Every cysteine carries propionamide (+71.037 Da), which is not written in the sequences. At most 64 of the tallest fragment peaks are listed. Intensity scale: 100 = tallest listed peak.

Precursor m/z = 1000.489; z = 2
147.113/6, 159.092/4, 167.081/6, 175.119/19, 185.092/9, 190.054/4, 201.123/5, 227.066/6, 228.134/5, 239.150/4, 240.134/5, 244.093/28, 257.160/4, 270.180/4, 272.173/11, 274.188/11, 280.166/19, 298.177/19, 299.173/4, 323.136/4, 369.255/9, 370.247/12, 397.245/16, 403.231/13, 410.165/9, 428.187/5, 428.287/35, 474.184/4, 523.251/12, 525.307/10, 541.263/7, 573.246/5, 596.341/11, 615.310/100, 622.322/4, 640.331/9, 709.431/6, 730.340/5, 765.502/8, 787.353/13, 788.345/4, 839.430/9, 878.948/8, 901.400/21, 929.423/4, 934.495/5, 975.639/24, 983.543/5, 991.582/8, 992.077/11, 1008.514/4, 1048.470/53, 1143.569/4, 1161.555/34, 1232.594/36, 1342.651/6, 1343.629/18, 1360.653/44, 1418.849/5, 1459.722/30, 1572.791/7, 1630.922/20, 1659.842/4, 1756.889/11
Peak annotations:
- 175.119: y1
- 274.188: y2
- 403.231: y3
- 615.310: y5
- 730.340: y6
- 787.353: y7
- 901.400: y8
- 1048.470: y9
- 1161.555: y10
- 1232.594: y11
- 1360.653: y12
- 1459.722: y13
- 1572.791: y14
- 1659.842: y15
- 1756.889: y16
- 878.948: y16++
- 244.093: b2
- 541.263: b5
- 640.331: b6
- 839.430: b8
- 257.160: y2-NH3
- 1342.651: y12-H2O
- 1343.629: y12-NH3
- 227.066: b2-NH3
- 323.136: b3-H2O
- 410.165: b4-H2O
- 523.251: b5-H2O
- 622.322: b6-H2O
- 934.495: b9-H2O
- 167.081: PS-H2O internal
- 185.092: PS internal
- 201.123: SL internal
- 228.134: VQ internal
- 280.166: PSL-H2O internal
- 298.177: PSL internal
- 299.173: VQA internal
- 397.245: PSLV internal
- 525.307: PSLVQ internal
- 596.341: PSLVQA internal
Candidate: DQPSLVQAIFNGDPDEVR
Reliability: very strong
Alternatives: nothing close
Modifications: none | Protein: Serine/threonine-protein phosphatase 6 regulatory ankyrin repeat subunit A (ANKRD28, O15084) | Position in protein: 8-25 | Residues whose order the peaks leave open: D1-Q2, P14-D15

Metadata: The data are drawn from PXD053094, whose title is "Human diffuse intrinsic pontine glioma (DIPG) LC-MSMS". This one is from Homo sapiens. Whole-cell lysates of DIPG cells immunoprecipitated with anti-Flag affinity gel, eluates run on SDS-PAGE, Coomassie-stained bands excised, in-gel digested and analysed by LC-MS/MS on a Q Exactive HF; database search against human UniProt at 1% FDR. The sample: material: anti-Flag immunoprecipitate from whole-cell lysate; extract: Flag affinity pull-down, SDS-PAGE gel bands. The sample was digested using trypsin. Run on Q Exactive HF, fragmented with HCD.